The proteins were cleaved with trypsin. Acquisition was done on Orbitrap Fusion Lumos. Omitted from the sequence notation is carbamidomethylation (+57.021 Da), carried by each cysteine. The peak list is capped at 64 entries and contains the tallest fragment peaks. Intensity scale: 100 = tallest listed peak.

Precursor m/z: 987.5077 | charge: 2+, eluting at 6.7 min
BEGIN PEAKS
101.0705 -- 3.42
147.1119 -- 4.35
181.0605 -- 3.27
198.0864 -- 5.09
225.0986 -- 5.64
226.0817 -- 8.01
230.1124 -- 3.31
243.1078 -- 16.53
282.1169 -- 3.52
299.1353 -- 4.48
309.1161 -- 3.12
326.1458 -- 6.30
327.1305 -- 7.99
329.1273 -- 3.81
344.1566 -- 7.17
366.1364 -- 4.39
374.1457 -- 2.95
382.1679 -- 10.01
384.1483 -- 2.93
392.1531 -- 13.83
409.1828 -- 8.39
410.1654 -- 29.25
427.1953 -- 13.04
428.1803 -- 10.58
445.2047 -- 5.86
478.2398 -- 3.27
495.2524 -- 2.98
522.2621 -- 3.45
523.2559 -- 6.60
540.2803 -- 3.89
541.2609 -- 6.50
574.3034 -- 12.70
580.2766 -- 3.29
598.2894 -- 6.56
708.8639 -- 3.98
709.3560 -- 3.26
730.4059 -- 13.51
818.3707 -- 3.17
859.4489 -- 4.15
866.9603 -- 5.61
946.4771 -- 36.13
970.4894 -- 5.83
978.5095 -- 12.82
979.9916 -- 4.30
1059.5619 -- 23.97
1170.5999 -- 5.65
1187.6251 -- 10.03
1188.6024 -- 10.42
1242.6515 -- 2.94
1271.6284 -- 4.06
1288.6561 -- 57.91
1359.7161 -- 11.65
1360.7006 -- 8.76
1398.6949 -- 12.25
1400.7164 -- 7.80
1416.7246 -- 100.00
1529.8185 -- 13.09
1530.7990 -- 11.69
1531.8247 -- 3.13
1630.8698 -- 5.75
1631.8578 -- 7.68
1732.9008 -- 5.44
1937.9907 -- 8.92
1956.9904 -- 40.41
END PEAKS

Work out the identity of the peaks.
m/z 147.1119: y1
m/z 574.3034: y5
m/z 730.4059: y6
m/z 859.4489: y7
m/z 946.4771: y8
m/z 1059.5619: y9
m/z 1187.6251: y10
m/z 1288.6561: y11
m/z 1359.7161: y12
m/z 1416.7246: y13
m/z 708.8639: y13(2+)
m/z 1529.8185: y14
m/z 1630.8698: y15
m/z 243.1078: b2
m/z 344.1566: b3
m/z 445.2047: b4
m/z 1400.7164: b13
m/z 1170.5999: y10-17
m/z 1271.6284: y11-17
m/z 1398.6949: y13-18
m/z 225.0986: b2-18
m/z 226.0817: b2-17
m/z 326.1458: b3-18
m/z 327.1305: b3-17
m/z 427.1953: b4-18
m/z 428.1803: b4-17
m/z 540.2803: b5-18
m/z 541.2609: b5-17
m/z 598.2894: b6-17
m/z 101.0705: a1
m/z 978.5095: prec-18(2+)
m/z 230.1124: internal TQ
m/z 329.1273: internal PAC

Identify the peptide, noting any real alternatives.
QNTTLGATQLSERPACVK
Posterior probability: 0.99
Also possible: n/a

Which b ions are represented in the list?
b2, b3, b4 and b13.

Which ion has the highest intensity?
You are looking at y13 at m/z 1416.7246, which corresponds to the last 13 residues (GATQLSERPACVK), charge 1+.

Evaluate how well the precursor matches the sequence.
The mass error is +0.4 ppm, as the calculated m/z is 987.5073.